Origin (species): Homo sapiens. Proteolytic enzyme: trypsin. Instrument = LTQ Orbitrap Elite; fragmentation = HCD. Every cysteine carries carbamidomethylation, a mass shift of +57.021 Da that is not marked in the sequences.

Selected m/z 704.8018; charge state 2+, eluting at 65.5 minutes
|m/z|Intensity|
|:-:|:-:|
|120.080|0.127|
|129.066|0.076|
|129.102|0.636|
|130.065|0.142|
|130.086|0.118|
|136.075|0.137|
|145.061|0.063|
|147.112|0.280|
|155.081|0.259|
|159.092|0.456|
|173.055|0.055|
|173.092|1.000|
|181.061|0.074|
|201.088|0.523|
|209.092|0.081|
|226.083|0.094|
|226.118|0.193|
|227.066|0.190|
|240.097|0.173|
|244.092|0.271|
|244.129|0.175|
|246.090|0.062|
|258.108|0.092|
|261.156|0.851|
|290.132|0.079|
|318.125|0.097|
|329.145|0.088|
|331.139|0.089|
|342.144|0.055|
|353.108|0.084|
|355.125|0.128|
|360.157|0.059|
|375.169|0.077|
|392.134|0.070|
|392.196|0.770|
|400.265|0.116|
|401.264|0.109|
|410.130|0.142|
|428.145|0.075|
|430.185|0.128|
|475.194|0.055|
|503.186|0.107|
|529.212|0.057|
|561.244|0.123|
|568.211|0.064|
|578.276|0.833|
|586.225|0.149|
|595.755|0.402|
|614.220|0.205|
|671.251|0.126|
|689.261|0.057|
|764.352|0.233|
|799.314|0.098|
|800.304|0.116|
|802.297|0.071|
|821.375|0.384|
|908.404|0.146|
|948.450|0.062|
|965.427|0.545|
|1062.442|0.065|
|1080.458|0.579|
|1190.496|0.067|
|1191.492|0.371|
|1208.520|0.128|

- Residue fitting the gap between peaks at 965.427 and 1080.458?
  It works out to 115.031, which fits aspartate (D) (residue mass 115.027).

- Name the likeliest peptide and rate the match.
  1. AEQDGSGWWMNK (99%)

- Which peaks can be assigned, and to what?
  {"y1": 147.11, "y2": 261.16, "y3": 392.20, "y4": 578.28, "y5": 764.35, "y6": 821.38, "y7": 908.40, "y8": 965.43, "y9": 1080.46, "y10": 1208.52, "b2": 201.09, "b3": 329.15, "y1-H2O": 129.10, "y1-NH3": 130.09, "y2-NH3": 244.13, "y3-NH3": 375.17, "y4-NH3": 561.24, "y9-H2O": 1062.44, "y10-H2O": 1190.50, "y10-NH3": 1191.49, "y10-H2O^2": 595.76, "a2": 173.09, "internal GS": 145.06, "internal DG": 173.06, "internal EQ-H2O": 240.10, "internal QD": 244.09, "internal MN": 246.09, "internal EQ": 258.11, "internal WM-CO": 290.13, "internal WM": 318.13, "internal SGW": 331.14, "internal GWW": 430.19, "W immonium": 159.09}

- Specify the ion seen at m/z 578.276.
  m/z 578.276, ion y4, the last 4 residues (WMNK), charge 1+.

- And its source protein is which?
  Fibrinogen gamma chain (FGG, P02679), residues 353 to 364.

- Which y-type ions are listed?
  y1, y2, y3, y4, y5, y6, y7, y8, y9 and y10.